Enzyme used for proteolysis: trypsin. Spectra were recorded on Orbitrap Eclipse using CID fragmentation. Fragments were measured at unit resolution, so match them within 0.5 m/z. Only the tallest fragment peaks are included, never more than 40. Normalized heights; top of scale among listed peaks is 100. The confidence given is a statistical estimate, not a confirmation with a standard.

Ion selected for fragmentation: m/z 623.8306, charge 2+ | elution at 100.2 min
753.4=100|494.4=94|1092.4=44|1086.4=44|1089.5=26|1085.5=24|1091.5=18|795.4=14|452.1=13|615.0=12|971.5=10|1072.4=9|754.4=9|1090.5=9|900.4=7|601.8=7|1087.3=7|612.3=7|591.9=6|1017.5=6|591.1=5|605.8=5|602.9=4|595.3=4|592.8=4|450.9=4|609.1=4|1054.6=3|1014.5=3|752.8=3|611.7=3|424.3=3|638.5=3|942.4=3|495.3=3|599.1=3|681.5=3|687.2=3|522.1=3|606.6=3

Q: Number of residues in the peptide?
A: Residues: 7.

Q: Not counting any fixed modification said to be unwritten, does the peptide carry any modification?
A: Yes. Present: a TMTpro tag on the N-terminus.

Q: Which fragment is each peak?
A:
y4	494.4
y5 +D	609.1
y6 +W	795.4
b1 +[TMTpro]-F	452.1
b2 +W	638.5
b3 +D	753.4
b4 +F	900.4
b5 +A	971.5
b6 +T	1072.4
b6-H2O	1054.6
a1	424.3
precursor-H2O++	615.0
y4 M+1	495.3
b3 M+1	754.4

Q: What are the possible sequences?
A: [TMTpro]-FWDFATR
Estimated confidence: 99%

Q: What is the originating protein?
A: Hemopexin (Hpx, Q91X72), residues 168 to 174; the same sequence is also encoded elsewhere (other genes: 1).

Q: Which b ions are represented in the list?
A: b1, b2, b3, b4, b5 and b6.

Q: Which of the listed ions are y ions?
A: y4, y5 and y6.